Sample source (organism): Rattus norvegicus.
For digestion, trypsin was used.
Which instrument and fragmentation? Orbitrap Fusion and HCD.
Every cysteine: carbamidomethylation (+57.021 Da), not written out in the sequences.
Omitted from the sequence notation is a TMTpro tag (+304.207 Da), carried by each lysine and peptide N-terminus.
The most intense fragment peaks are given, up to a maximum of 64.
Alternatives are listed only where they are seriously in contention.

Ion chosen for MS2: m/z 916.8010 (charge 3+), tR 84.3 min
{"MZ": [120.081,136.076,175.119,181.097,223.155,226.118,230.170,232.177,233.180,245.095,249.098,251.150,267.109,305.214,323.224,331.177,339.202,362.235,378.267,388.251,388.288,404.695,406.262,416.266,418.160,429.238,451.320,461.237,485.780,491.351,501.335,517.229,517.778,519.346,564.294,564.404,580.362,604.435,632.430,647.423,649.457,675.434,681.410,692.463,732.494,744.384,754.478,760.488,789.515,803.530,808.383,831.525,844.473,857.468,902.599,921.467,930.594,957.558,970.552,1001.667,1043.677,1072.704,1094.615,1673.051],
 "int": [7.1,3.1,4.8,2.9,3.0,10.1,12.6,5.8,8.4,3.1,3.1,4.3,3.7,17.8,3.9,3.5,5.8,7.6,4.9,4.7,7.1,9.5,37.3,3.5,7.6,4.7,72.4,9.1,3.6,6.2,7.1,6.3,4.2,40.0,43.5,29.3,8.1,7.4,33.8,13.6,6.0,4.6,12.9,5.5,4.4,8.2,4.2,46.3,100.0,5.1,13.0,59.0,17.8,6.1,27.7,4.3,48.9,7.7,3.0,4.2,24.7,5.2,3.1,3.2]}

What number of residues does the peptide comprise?
Its length is 18 residues.

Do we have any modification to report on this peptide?
Affirmative: oxidation on M5.

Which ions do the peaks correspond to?
m/z 451.320: y1+
m/z 564.294: b3+
m/z 844.473: y4+
m/z 305.214: intact tag
m/z 808.383: b5+
m/z 681.410: y3+
m/z 744.384: b5-CH4SO+
m/z 580.362: y2+
m/z 957.558: y5+
m/z 857.468: b6-CH4SO+
m/z 921.467: b6+
m/z 136.076: imm. Y
m/z 1094.615: y6+
m/z 970.552: b7-CH4SO+

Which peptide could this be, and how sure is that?
  SGDPM[Oxidation]ILSCLMEHLYTEK (0.99)